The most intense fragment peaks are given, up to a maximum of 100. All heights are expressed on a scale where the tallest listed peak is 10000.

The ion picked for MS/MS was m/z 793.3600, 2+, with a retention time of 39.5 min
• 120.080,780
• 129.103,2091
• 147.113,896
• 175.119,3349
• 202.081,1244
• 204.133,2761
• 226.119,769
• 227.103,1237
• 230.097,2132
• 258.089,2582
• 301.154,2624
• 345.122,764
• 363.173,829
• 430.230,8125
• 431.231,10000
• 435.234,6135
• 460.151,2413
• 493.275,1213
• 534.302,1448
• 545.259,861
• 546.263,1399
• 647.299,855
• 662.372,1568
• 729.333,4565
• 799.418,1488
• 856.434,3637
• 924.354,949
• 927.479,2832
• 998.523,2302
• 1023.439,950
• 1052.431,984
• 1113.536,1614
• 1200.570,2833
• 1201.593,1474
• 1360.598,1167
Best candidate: GAPC(cam)SDAAGHQVPYR 99%
Precursor error: -3.1 ppm
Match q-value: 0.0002
Taxon: Rattus norvegicus
Stretches of unproven order: G1-A2, P13-Y14
What each peak is:
- y3, 435.234
- y13(2+), 729.333
- y7, 856.434
- y1, 175.119
- y11, 1200.570
- y8, 927.479
- internal PC(cam), 258.089
- internal PC(cam)SD, 460.151
- y9, 998.523
- internal PC(cam)-28, 230.097
- y10, 1113.536
- y5, 662.372
- y6, 799.418
- y4, 534.302
- y12, 1360.598
- b11, 1052.431
- b10, 924.354
- b3, 226.119
- internal PC(cam)S, 345.122

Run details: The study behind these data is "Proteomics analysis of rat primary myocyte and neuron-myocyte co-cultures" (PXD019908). The sample was taken from Rattus norvegicus. Sample details: material: neonatal cardiomyocyte and sympathetic neuron co-culture cells; treatment: co-culture with sympathetic stellate neurons. Peptides were generated by digestion with trypsin. Instrument = Q Exactive.